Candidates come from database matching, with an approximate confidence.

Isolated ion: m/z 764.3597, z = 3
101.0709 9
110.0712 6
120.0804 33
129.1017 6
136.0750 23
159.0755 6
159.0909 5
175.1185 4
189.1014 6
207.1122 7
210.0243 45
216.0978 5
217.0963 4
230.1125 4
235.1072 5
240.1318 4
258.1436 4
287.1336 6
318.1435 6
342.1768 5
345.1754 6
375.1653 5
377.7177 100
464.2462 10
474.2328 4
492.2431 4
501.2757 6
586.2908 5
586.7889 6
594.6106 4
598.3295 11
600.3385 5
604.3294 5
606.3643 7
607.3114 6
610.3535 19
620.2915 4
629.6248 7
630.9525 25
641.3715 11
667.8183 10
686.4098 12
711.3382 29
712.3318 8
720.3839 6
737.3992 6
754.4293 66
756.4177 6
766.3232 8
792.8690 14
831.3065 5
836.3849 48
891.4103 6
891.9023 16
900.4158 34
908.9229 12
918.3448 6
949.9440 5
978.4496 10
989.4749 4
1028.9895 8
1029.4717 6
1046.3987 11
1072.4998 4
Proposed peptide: FSTGVQSYSYSSQDPRPATGR
Est. probability: 0.99
PTMs: none
Monoisotopic mass: 2290.0614 Da
Mass error: -1.8 ppm
Intensity explained: 65%
Backbone bonds with an ion: 12 of 20
Protein: DNA-dependent protein kinase catalytic subunit (PRKDC, P78527)
Location: 2045-2065
Protein's organism: Homo sapiens
Observed mass: 2290.057 Da
Stretches of unproven order: T3-G4, S11-D14, P15-R16, P17-G20
Peaks accounted for: y1 +R (175.1185); y5 (501.2757); y7 +PR (754.4293); y7^2 (377.7177); y11^2 (586.2908); y12^2 +Y (667.8183); y13^2 +S (711.3382); y14^2 +Y (792.8690); y15^2 +S (836.3849); y16^2 +Q (900.4158); y17^2 +V (949.9440); y19^2 +TG (1028.9895); y20^2 +S (1072.4998); b2 +FS (235.1072); b5 +TGV (492.2431); y7-NH3 (737.3992); y16-H2O^2 (891.4103); y16-NH3^2 (891.9023); b2-H2O (217.0963); b3-H2O (318.1435); b4-H2O (375.1653); b5-H2O (474.2328); a2 (207.1122); a5 (464.2462); TG internal (159.0755); QS internal (216.0978); ATG internal (230.1125); TGV-H2O internal (240.1318); TGV internal (258.1436); STGV internal (345.1754); imm Q (101.0709); imm F (120.0804); imm Y (136.0750); y11^2 13C (586.7889)

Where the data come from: Species: Homo sapiens. Conditions of this sample: material: cultured cells; method: SILAC triplex (light, medium, heavy), Q Exactive HCD DDA; mixed cell types: embryonic stem cells, embryonic stem cell-derived MSC, bone marrow-derived MSC; extract: nuclear protein fraction; fraction: 11. Fragmentation method: HCD.